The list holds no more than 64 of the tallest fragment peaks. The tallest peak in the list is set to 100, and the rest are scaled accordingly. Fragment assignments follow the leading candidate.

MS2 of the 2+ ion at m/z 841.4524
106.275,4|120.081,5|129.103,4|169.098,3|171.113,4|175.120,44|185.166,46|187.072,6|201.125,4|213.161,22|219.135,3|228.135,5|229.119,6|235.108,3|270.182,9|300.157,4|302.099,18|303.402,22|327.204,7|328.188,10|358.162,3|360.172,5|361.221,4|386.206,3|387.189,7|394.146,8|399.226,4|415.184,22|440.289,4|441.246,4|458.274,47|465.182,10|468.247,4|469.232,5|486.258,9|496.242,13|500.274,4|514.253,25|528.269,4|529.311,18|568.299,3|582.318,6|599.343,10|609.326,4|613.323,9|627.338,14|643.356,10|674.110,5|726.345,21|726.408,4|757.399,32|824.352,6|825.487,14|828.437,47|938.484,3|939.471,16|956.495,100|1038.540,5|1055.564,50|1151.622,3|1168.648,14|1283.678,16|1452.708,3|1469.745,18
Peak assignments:
* 175.120 = y1 +R
* 361.221 = y3 +SV
* 458.274 = y4 +P
* 529.311 = y5 +A
* 643.356 = y6 +N
* 757.399 = y7 +N
* 828.437 = y8 +A
* 956.495 = y9 +Q
* 1055.564 = y10 +V
* 1168.648 = y11 +L
* 1283.678 = y12 +D
* 1469.745 = y14 +GE
* 213.161 = b2 +VI
* 270.182 = b3 +G
* 399.226 = b4 +E
* 514.253 = b5 +D
* 627.338 = b6 +L
* 726.408 = b7 +V
* 441.246 = y4-NH3
* 938.484 = y9-H2O
* 939.471 = y9-NH3
* 1038.540 = y10-NH3
* 1151.622 = y11-NH3
* 1452.708 = y14-NH3
* 496.242 = b5-H2O
* 609.326 = b6-H2O
* 185.166 = a2
* 486.258 = a5
* 599.343 = a6
* 169.098 = internal AP
* 171.113 = internal IG
* 187.072 = internal GE
* 201.125 = internal DL-CO
* 228.135 = internal VQ
* 229.119 = internal DL
* 300.157 = internal IGE
* 302.099 = internal GED
* 328.188 = internal DLV
* 358.162 = internal EDL
* 415.184 = internal IGED
Interpretation: VIGEDLVQANNAPSVR
Estimated confidence: very strong
Also possible: n/a
Modifications: none
Monoisotopic mass: 1680.8795 Da
Precursor mass error: +6.4 ppm
Source protein: Dipeptidase B, isoform A (Dip-B, Q9VFQ9)
Taxon: Drosophila melanogaster
Neutral mass: 1680.890 Da
Residues whose order the peaks leave open: V1-I2, S14-V15

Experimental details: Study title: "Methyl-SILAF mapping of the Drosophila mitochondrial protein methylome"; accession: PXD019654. Taxon: Drosophila melanogaster. The digest was prepared with trypsin. Fragmentation used: HCD.